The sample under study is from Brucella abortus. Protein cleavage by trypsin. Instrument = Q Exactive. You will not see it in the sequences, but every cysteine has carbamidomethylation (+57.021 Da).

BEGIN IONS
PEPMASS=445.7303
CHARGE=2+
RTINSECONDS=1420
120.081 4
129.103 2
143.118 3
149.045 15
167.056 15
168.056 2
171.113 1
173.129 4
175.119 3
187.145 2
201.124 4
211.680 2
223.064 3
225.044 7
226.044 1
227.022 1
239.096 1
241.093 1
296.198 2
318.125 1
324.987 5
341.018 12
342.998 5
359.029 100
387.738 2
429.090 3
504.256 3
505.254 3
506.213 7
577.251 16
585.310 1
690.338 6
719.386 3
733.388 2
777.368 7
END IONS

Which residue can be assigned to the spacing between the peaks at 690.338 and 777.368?
For a gap of 87.030, the match is serine (S), with residue mass 87.032.

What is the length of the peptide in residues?
8 residues in total.

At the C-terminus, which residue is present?
Arginine [R].

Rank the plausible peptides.
LSIAGNCR
P(correct): 99%

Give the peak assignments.
a2 = 173.129 | y1 = 175.119 | b2 = 201.124 | b3-H2O = 296.198 | y2-NH3 = 318.125 | y4 = 506.213 | y5 = 577.251 | y6 = 690.338 | y7 = 777.368

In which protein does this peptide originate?
NADH-quinone oxidoreductase (nuoG, Q57DU5), residues 39 to 46.

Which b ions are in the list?
b2.

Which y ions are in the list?
y1, y4, y5, y6 and y7.